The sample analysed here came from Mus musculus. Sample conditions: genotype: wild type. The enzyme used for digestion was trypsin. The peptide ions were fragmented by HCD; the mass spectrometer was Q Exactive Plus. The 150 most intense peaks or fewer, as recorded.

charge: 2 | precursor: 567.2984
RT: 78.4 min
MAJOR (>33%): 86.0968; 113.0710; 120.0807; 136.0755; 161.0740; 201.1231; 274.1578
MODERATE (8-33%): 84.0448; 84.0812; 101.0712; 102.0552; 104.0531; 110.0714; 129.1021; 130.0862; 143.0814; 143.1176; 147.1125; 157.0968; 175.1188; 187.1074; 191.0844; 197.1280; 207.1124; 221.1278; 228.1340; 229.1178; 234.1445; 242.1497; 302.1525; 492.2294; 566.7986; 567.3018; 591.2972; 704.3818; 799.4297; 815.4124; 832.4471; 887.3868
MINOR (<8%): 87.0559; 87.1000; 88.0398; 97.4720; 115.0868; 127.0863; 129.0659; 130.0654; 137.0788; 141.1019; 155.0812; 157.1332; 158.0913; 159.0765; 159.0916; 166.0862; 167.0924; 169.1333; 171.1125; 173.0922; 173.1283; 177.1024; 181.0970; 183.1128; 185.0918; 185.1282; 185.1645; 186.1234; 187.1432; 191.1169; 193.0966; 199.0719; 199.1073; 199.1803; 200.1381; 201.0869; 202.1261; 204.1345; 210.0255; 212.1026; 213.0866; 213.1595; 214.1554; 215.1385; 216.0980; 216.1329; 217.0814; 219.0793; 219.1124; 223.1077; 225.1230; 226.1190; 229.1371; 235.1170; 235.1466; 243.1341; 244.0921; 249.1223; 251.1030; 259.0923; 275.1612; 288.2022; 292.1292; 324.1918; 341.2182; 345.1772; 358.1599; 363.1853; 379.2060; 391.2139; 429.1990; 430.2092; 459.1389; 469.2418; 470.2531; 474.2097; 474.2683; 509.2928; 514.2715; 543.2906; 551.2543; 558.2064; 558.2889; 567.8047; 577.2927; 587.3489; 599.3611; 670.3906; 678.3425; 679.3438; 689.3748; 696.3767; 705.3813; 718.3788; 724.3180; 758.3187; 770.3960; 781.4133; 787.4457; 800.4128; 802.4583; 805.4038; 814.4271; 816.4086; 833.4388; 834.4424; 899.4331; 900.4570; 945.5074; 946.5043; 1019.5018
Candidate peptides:
* (cam)-MLQLVEESK, probability 0.70
Observed mass: 1132.582 Da
Fragment assignments: 84.0448 imm. E-H2O | 84.0812 imm. K-NH3 | 86.0968 imm. L/I | 87.1000 imm. L/I iso1 | 101.0712 imm. Q | 102.0552 imm. E | 104.0531 imm. M | 129.1021 y1-H2O | 130.0862 y1-NH3 | 147.1125 y1 | 161.0740 a1 | 216.1329 y2-H2O | 234.1445 y2 | 235.1466 y2 iso1 | 274.1578 a2 | 275.1612 a2 iso1 | 302.1525 b2 | 341.2182 internal-QLV | 345.1772 y3-H2O | 358.1599 internal-VEE | 363.1853 y3 | 430.2092 b3 | 492.2294 y4 | 543.2906 b4 | 558.2889 prec-H2O²⁺ | 591.2972 y5 | 704.3818 y6 | 705.3813 y6 iso1 | 814.4271 y7-H2O | 815.4124 y7-NH3 | 816.4086 y7-NH3 iso1 | 832.4471 y7